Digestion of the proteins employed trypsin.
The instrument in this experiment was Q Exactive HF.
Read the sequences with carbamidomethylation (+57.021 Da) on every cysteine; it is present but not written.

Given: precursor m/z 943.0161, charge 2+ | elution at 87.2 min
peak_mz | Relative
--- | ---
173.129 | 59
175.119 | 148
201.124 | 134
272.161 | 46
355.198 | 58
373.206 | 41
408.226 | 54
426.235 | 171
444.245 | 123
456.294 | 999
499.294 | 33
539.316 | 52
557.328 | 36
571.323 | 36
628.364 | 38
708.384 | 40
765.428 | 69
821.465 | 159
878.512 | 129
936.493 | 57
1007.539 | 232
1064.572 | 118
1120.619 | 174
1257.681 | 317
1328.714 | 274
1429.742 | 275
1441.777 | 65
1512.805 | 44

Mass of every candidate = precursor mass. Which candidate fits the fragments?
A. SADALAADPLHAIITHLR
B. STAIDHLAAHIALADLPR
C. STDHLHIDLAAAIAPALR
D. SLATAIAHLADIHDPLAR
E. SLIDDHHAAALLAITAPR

It is D, SLATAIAHLADIHDPLAR. Match counts for b and y ions: 1 for A, 4 for B, 3 for C, 22 for D and 5 for E.

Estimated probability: 99%
Explained peaks: y4 456.294, y11 1257.681, b14 1429.742, y12 1328.714, y9 1007.539, y10 1120.619, b5-H2O 426.235, y7 821.465, y1 175.119, b2 201.124, b9 878.512, b5 444.245, b11 1064.572, b8 765.428, y13 1441.777, a2 173.129, b4-H2O 355.198, y8 936.493, b6-H2O 539.316, b3 272.161, y14 1512.805, b4 373.206, y6 708.384, b7 628.364, y5 571.323, b6 557.328